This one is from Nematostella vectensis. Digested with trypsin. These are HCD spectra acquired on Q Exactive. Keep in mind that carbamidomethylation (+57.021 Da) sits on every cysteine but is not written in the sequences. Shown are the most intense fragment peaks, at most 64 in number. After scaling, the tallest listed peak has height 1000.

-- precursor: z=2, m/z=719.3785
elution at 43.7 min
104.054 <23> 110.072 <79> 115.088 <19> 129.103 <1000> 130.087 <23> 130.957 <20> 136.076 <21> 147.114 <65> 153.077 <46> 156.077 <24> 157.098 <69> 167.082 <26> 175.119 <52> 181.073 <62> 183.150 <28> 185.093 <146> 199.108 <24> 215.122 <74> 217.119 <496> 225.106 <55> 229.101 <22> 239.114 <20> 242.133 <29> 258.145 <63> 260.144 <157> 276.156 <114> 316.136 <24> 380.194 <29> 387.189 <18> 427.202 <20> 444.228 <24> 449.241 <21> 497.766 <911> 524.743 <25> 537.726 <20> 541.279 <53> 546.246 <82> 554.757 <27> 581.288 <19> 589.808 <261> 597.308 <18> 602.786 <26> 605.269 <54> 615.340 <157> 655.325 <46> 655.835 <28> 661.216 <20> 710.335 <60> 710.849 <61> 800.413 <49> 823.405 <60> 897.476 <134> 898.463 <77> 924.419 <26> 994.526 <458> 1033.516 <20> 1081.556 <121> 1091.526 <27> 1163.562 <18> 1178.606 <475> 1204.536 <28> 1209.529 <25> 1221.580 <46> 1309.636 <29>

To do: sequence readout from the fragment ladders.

Since the precursor at m/z 719.3785 has charge 2+, its neutral mass is 1436.742 Da.

y ladder, read from the C-terminal end, beginning with water plus a proton (19.018):
y1 147.114: +128.096 = K
y2 276.156: +129.042 = E
y ion 615.340: +339.184 = an open gap
y ion 800.413: +185.073 = a gap consistent with A + N, or G + Q
y ion 897.476: +97.063 = P
y ion 994.526: +97.050 = P
y ion 1081.556: +87.030 = S
y ion 1178.606: +97.050 = P
y ion 1309.636: +131.030 = M
Taking the last y ion from MH+ leaves 128.11 = K

b ladder, read from the N-terminal end, beginning with a proton (1.007):
b2 260.144: +259.137 = a gap consistent with K + M
b4 444.228: +184.084 = a gap consistent with P + S
b5 541.279: +97.051 = P
b ion 823.405: +282.126 = an open gap

So far the sequence reads KMPSPP[185.073][339.184]EK, with masses in place of the unread parts.

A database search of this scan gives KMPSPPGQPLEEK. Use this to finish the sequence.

185.073: GQ, 185.080 by calculation
339.184: PLE, 339.179 by calculation
Whole peptide: calculated 1436.733 Da, measured 1436.742.

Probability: 0.99
Ions assigned:
104.054 M immonium
129.103 y1-H2O
130.087 y1-NH3
147.114 y1
157.098 PS-CO internal
167.082 PS-H2O internal
185.093 PS internal
229.101 MP internal
242.133 b2-H2O
258.145 y2-H2O
260.144 b2
276.156 y2
316.136 MPS internal
380.194 PPGQ internal
387.189 y3-H2O
427.202 b4-NH3
444.228 b4
449.241 y8^2
497.766 y9^2
541.279 b5
581.288 y11-NH3^2
589.808 y11^2
615.340 y5
655.325 y12^2
710.849 precursor-NH3^2
800.413 y7
823.405 b8
897.476 y8
994.526 y9
1081.556 y10
1178.606 y11
1309.636 y12